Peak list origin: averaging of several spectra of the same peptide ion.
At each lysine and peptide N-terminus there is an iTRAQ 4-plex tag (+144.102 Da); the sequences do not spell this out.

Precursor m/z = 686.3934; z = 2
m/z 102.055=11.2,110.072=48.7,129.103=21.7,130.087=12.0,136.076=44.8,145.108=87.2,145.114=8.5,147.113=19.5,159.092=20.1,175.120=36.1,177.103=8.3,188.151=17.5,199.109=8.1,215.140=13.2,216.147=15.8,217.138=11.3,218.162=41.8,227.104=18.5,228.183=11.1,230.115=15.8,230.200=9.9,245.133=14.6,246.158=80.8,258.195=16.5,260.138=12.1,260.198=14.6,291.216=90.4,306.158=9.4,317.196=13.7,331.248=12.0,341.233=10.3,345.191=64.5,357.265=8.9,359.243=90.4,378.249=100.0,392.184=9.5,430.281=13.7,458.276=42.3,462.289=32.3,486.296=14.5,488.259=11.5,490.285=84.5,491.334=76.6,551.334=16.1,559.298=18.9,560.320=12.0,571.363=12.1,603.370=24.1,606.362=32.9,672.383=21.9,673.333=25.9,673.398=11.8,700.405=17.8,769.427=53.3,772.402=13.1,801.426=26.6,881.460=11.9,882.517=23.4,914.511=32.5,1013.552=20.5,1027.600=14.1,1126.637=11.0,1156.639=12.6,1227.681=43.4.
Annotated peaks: y1+ 291.22 | y2+ 378.25 | y3+ 491.33 | y4+ 606.36 | y5+ 769.43 | y6+ 882.52 | y7+ 1013.55 | y8+ 1126.64 | b1+ 246.16 | b2+ 359.24 | b3+ 490.29 | b4+ 603.37 | b6+ 881.46 | b2-H2O+ 341.23 | a1+ 218.16 | a2+ 331.25 | a3+ 462.29 | int. IM-CO 217.14 | int. IM 245.13 | int. IYD 392.18 | Imm-Y 136.08 | whole tag 145.11
Match: TIMIYDISK
Match probability: 0.99
Other contenders: none
Molecular formula: C57[13C]6H106N12[15N]2O17S; Matched intensity: 55%; Bond coverage: 8 of 8

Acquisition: Derived from Plasmodium falciparum. MS2 fragmentation method: HCD.